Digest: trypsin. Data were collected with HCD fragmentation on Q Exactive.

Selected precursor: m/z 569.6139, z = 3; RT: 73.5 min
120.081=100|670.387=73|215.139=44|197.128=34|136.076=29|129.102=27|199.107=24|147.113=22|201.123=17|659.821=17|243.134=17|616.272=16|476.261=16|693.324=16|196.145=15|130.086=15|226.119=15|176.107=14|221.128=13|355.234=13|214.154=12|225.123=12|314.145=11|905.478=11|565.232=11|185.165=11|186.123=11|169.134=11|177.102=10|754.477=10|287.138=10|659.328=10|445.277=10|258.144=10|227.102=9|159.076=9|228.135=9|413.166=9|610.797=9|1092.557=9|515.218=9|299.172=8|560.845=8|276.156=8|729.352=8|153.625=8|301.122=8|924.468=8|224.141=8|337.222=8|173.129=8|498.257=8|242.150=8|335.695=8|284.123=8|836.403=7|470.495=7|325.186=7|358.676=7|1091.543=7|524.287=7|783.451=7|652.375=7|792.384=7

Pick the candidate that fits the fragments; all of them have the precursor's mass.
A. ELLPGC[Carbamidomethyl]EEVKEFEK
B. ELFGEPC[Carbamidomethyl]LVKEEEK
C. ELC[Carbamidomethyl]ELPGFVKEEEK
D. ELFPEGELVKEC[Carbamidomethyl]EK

Answer: D, ELFPEGELVKEC[Carbamidomethyl]EK. Matched ions (b and y): 3 for A, 4 for B, 3 for C and 10 for D.

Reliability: 99%
Explained peaks: 120.081 is immonium F; 215.139 is a2; 129.102 is y1-H2O; 147.113 is y1; 243.134 is b2; 693.324 is y5; 130.086 is y1-NH3; 225.123 is b2-H2O; 905.478 is y7; 565.232 is y4; 659.328 is y11^2+; 258.144 is y2-H2O; 413.166 is PEGE internal; 610.797 is y10^2+; 276.156 is y2; 284.123 is PEG internal; 1091.543 is y9; 792.384 is y6